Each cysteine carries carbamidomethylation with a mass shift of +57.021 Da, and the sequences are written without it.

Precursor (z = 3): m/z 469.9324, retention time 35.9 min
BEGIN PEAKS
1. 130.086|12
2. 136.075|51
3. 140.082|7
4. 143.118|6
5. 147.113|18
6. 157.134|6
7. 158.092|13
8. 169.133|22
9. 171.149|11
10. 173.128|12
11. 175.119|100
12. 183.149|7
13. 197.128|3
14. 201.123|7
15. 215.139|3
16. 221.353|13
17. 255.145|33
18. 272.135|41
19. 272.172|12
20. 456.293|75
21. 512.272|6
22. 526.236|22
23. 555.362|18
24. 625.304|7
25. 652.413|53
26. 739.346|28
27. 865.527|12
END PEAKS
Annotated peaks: 175.119 -> y1 | 456.293 -> y4 | 652.413 -> y6 | 272.135 -> b2 | 255.145 -> y2-NH3 | 739.346 -> b6-NH3 | 526.236 -> b4-NH3 | 169.133 -> PV-CO internal | 555.362 -> y5 | 158.092 -> y1-NH3 | 272.172 -> y2 | 865.527 -> y8 | 625.304 -> b5-NH3 | 512.272 -> b9++ | 197.128 -> PV internal
Assignment: RN[Deamidated]RN[Deamidated]VNPVALPR
Confidence in the match: 85%
Lower-ranked matches: R[Deamidated]N[Deamidated]RNVNPVALPR (5%)
The doubt is over which residue is modified.
Molecular formula: C59H102N22O18; Theoretical neutral mass: 1406.7742 Da; Precursor mass error: +0.8 ppm; Bonds covered: 8 of 11; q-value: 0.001; Source protein: Cathepsin G (CTSG, P08311); Species: Homo sapiens; Observed mass: 1406.775 Da

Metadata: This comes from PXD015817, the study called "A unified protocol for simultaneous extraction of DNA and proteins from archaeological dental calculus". Sampled organism(s): Homo sapiens. The sample: material: archaeological dental calculus. The digesting enzyme was trypsin. Instrument: Q Exactive.